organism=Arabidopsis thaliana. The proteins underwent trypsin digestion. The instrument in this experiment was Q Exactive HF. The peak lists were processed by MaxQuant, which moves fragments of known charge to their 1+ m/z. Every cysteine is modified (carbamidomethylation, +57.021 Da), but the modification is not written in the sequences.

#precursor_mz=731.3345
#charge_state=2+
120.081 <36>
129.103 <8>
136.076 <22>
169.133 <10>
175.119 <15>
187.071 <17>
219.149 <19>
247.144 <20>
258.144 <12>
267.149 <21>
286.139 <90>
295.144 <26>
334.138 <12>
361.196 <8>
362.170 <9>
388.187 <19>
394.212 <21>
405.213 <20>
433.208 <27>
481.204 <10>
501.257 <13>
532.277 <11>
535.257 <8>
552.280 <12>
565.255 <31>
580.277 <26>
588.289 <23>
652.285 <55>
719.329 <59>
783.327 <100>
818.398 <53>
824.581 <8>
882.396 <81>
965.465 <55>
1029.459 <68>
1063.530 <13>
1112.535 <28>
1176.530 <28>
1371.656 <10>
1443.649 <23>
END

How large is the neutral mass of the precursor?
1460.654 Da = 2 × (m/z − 1.00728).

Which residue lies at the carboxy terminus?
That is arginine (R).

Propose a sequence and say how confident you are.
ADVFFVMSGM[Oxidation]WR
Match probability: 0.99

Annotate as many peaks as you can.
y1 (175.12) | y2 (361.20) | y4 (565.26) | y5 (652.29) | y6 (783.33) | y7 (882.40) | y8 (1029.46) | y9 (1176.53) | b2 (187.07) | b3 (286.14) | b4 (433.21) | b5 (580.28) | y4-CH4SO (501.26) | y5-CH4SO (588.29) | y6-CH4SO (719.33) | y7-CH4SO (818.40) | y8-CH4SO (965.47) | y9-CH4SO (1112.54) | a3 (258.14) | a4 (405.21) | a5 (552.28) | internal-VF-CO (219.15) | internal-VF (247.14) | internal-FF-CO (267.15) | internal-FF (295.14) | internal-DVF (362.17) | internal-VFF (394.21) | immonium F (120.08)